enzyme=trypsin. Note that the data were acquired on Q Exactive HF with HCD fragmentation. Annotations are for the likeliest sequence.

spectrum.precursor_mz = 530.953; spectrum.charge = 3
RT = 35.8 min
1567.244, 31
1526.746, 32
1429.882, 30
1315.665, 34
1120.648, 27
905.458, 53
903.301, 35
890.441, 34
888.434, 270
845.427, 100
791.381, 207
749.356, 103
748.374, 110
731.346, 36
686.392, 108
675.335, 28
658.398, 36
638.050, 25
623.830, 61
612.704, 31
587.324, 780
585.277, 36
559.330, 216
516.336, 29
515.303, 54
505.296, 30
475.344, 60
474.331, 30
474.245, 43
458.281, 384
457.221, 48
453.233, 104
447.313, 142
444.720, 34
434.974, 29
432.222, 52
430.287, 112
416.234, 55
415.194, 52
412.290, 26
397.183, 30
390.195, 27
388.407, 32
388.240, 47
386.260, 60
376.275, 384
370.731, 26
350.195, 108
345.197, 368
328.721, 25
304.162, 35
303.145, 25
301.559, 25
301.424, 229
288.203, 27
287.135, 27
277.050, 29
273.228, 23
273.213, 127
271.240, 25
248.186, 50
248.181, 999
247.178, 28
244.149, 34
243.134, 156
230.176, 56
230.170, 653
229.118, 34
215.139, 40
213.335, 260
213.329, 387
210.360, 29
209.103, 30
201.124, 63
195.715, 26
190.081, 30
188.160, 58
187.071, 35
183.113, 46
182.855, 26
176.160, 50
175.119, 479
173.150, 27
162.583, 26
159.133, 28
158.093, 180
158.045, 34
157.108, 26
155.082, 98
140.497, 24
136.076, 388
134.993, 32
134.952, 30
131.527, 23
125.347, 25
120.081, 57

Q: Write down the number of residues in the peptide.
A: Peptide length = 11 residues.

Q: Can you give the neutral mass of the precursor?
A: The expression (m/z − 1.00728) × 3 evaluates to 1589.837 Da.

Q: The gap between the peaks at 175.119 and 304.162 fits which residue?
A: The step is 129.043; glutamate (E) has residue mass 129.043 and matches it.

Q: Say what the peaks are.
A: 136.076 = imm. Y, 157.108 = y1-H2O, 158.093 = y1-NH3, 175.119 = y1, 230.170 = tag ion, 287.135 = y2-NH3, 304.162 = y2, 345.197 = b1, 415.194 = y3-NH3, 430.287 = a2, 432.222 = y3, 444.720 = y7-NH3^2, 453.233 = y7^2, 458.281 = b2, 474.245 = internal PGYR, 559.330 = a3, 587.324 = b3, 623.830 = y10^2, 658.398 = a4, 686.392 = b4, 731.346 = internal PGYRQE, 791.381 = y6-NH3, 888.434 = y7-NH3, 905.458 = y7

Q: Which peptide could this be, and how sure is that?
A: (+229.16)-DLEVPGYRQER (confident, 99%)

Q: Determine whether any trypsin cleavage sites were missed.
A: The missed-cleavage count is 1, with no cut after R8.

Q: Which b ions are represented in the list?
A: b1, b2, b3 and b4.